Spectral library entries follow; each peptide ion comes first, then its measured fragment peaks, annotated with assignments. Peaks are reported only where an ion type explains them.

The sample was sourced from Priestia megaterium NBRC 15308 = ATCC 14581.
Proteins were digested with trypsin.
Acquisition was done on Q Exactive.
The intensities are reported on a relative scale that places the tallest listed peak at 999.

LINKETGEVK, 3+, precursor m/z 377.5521
[84.0449,27] <immonium E-H2O>
[84.0813,276] <immonium K-NH3>
[86.0969,999] <immonium L/I>
[87.0558,11] <immonium N>
[102.0552,26] <immonium E>
[129.1022,388] <y1-H2O+>
[130.0862,136] <y1-NH3+>
[147.1127,198] <y1+>
[159.0760,17] <int(TG)>
[187.0713,42] <int(GE)>
[199.1803,254] <a2+>
[227.1752,16] <b2+>
[228.1357,10] <int(IN)>
[228.1702,31] <y2-H2O+>
[243.1450,33] <int(NK)>
[246.1808,175] <y2+>
[268.1286,19] <int(GEV-H2O)>
[286.1394,14] <int(GEV)>
[288.1186,38] <int(ETG)>
[354.1761,12] <int(NKE-H2O)>
[357.2115,15] <y3-H2O+>
[372.1882,11] <int(NKE)>
[417.1583,11] <int(ETGE)>
[432.2440,29] <y4+>
[533.2924,70] <y5+>
[644.3239,38] <y6-H2O+>
[662.3354,69] <y6+>
[773.3969,20] <y7-NH3+>
[790.4303,51] <y7+>
[887.4476,23] <y8-NH3+>
[904.4687,19] <y8+>
Est. probability: 99%

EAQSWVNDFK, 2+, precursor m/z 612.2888
[129.1021,999] <y1-H2O+>
[159.0914,205] <immonium W>
[173.0919,82] <a2+>
[183.0761,204] <b2-H2O+>
[294.1809,378] <y2+>
[311.1339,225] <b3-H2O+>
[329.1448,133] <b3+>
[409.2083,61] <y3+>
[506.2255,57] <y4-NH3+>
[523.2492,196] <y4+>
[622.3196,252] <y5+>
[808.3984,77] <y6+>
[895.4277,155] <y7+>
Est. probability: 99%

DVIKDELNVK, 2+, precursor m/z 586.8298
[84.0452,25] <immonium E-H2O>
[84.0813,729] <immonium K-NH3>
[86.0969,640] <immonium L/I>
[87.0557,41] <immonium N>
[101.1078,18] <immonium K>
[102.0555,24] <immonium E>
[129.1022,999] <y1-H2O+>
[130.0862,258] <y1-NH3+>
[147.1127,251] <y1+>
[186.1237,16] <int(NV-CO)>
[187.1075,859] <a2+>
[200.1401,16] <int(LN-CO)>
[214.1174,20] <int(NV)>
[215.1025,326] <b2+>
[215.1371,15] <int(EL-CO)>
[217.0819,19] <int(DE-CO)>
[228.1338,62] <int(LN)>
[242.1864,52] <int(IK)>
[243.1342,20] <int(EL)>
[244.1286,29] <int(KD)>
[245.0756,85] <int(DE)>
[246.1806,90] <y2+>
[339.1658,27] <int(ELN-H2O)>
[343.1967,58] <y3-NH3+>
[357.1767,13] <int(ELN)>
[357.2151,13] <int(IKD)>
[358.1605,33] <int(DEL)>
[360.2221,81] <y3+>
[373.1689,15] <int(KDE)>
[414.7280,45] <y7-NH3++>
[472.2022,36] <int(DELN)>
[473.3064,119] <y4+>
[486.2545,40] <int(IKDE)>
[602.3496,67] <y5+>
[682.3334,29] <b6-H2O+>
[700.3562,41] <b6+>
[717.3770,298] <y6+>
[845.4708,304] <y7+>
[958.5469,19] <y8+>
Est. probability: 99%